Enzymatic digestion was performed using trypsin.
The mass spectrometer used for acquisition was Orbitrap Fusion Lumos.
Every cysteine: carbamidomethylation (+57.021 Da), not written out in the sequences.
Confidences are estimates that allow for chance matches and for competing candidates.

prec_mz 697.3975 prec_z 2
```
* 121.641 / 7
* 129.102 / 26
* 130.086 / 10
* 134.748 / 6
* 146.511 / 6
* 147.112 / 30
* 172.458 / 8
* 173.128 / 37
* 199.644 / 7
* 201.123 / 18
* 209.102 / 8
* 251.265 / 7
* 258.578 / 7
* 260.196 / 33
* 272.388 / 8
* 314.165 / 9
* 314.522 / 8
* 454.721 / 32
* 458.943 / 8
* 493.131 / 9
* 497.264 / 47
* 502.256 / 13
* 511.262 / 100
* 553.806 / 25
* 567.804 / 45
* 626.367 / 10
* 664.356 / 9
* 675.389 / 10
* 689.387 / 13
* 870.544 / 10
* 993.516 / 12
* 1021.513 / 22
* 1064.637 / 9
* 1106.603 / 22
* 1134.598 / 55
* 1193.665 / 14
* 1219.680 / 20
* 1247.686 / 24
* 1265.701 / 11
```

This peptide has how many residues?
Its length is 12 residues.

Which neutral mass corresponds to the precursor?
Result 1392.780 Da; calc: (m/z − 1.00728) × 2.

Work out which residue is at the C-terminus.
K (lysine).

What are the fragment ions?
  129.102 y1-H2O
  130.086 y1-NH3
  147.112 y1
  173.128 a2
  201.123 b2
  260.196 y2
  454.721 b8 2+
  502.256 b9-H2O 2+
  511.262 b9 2+
  567.804 b10 2+
  870.544 y7
  993.516 a9
  1021.513 b9
  1064.637 y9
  1106.603 a10
  1134.598 b10
  1193.665 y10
  1219.680 a11
  1247.686 b11

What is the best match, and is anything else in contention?
TVEGHRNNLLLK (99%)